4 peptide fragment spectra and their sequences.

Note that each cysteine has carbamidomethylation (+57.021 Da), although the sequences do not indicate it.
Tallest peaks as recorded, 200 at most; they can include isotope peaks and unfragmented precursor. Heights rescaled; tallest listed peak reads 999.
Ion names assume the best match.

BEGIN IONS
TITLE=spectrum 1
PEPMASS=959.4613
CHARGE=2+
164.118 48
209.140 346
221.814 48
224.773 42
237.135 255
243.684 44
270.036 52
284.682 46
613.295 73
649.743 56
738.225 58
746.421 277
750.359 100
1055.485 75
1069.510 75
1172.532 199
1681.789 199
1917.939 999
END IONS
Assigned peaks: a2 = 209.140 | b2 = 237.135 | y5 = 613.295 | y6 = 750.359 | b9 = 1055.485 | y14 = 1681.789
Hits:
* HVADQEFEVIHFFGDK - strong, 90%
Modified residues: none
Theoretical neutral mass: 1916.9057 Da
Explained intensity: 35%
Cleavages seen: 4 of 15
Protein's organism: Trichoplusia ni

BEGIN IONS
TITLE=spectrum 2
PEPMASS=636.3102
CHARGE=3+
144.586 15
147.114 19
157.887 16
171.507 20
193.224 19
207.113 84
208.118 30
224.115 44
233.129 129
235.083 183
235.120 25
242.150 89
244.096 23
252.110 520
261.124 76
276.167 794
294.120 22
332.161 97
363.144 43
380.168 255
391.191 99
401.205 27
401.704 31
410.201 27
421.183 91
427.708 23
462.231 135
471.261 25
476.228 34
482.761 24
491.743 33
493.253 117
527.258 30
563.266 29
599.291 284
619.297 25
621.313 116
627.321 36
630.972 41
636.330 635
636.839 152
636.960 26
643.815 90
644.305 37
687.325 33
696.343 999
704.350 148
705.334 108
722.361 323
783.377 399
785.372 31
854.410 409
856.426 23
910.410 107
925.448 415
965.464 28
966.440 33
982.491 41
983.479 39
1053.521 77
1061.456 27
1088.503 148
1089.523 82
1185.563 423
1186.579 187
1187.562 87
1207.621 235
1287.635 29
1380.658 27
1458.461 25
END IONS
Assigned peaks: a2 = 224.115 | internal-PY-28 = 233.129 | b2-17 = 235.083 | internal-PH = 235.120 | internal-QL = 242.150 | b2 = 252.110 | internal-PY = 261.124 | y2 = 276.167 | internal-PYA = 332.161 | b3-17 = 363.144 | b3 = 380.168 | y3 = 391.191 | b7-18(2+) = 401.205 | b7-17(2+) = 401.704 | internal-PHAD = 421.183 | y8(2+) = 427.708 | y4 = 462.231 | b4-17 = 476.228 | b8(2+) = 491.743 | b4 = 493.253 | b9(2+) = 527.258 | y5 = 599.291 | b5 = 621.313 | y12(2+) = 643.815 | y6 = 696.343 | b6-18 = 704.350 | b6-17 = 705.334 | b6 = 722.361 | y7 = 783.377 | y8 = 854.410 | y9 = 925.448 | b8-17 = 965.464 | b8 = 982.491 | b9 = 1053.521 | y10 = 1088.503 | y11 = 1185.563
Hits:
* NHQLQTPYAASPHADTR - very strong, 99%
Modified residues: none
Theoretical neutral mass: 1905.9082 Da
Explained intensity: 75%
Cleavages seen: 14 of 16
Protein's organism: Trichoplusia ni

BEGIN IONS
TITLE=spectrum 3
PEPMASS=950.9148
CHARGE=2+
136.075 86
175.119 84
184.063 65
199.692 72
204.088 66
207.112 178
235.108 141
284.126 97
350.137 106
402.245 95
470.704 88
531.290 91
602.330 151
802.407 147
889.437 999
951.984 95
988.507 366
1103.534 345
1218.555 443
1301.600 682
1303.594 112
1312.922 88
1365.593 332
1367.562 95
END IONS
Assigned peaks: imm(Y) = 136.075 | y1 = 175.119 | a2 = 207.112 | b2 = 235.108 | b3 = 350.137 | y3 = 402.245 | y4 = 531.290 | y5 = 602.330 | y7 = 802.407 | y8 = 889.437 | y9 = 988.507 | y10 = 1103.534 | y11 = 1218.555 | y12-64 = 1301.600 | y12 = 1365.593
Hits:
* AYDSVM[+15.9949]DDVSEAAEQVR - very strong, 99%
Modified residues: oxidation on M6
Theoretical neutral mass: 1899.8156 Da
Explained intensity: 85%
Cleavages seen: 12 of 16
Protein's organism: Trichoplusia ni

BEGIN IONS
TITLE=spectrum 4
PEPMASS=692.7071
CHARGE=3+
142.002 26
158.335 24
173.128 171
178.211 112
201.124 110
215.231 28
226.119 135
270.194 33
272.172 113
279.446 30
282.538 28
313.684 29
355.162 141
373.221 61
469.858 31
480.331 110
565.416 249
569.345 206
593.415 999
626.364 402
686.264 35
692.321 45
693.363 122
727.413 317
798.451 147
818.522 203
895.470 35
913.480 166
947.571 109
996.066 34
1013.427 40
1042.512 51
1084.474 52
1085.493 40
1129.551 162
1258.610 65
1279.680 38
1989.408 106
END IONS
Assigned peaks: internal-VT-28 = 173.128 | internal-VT = 201.124 | internal-PQ = 226.119 | b2 = 270.194 | y2 = 272.172 | y6(2+) = 313.684 | internal-PQE = 355.162 | y3 = 373.221 | b4 = 480.331 | y5 = 569.345 | b5 = 593.415 | y6 = 626.364 | internal-PQESED = 686.264 | y7 = 727.413 | y8 = 798.451 | b7 = 818.522 | y9-18 = 895.470 | y9 = 913.480 | b8 = 947.571 | y10 = 1042.512 | y11 = 1129.551
Hits:
* RLPLLPQESEDATGPVTPR - very strong, 99%
Modified residues: none
Theoretical neutral mass: 2075.1011 Da
Explained intensity: 78%
Cleavages seen: 13 of 18
Protein's organism: Trichoplusia ni

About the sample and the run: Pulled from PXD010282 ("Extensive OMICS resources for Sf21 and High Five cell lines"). The study's record names Spodoptera frugiperda and Trichoplusia ni. Protein digestion was performed with trypsin. These are deconvoluted peaks, so an ion of higher charge, the precursor included, can appear at its 1+ m/z.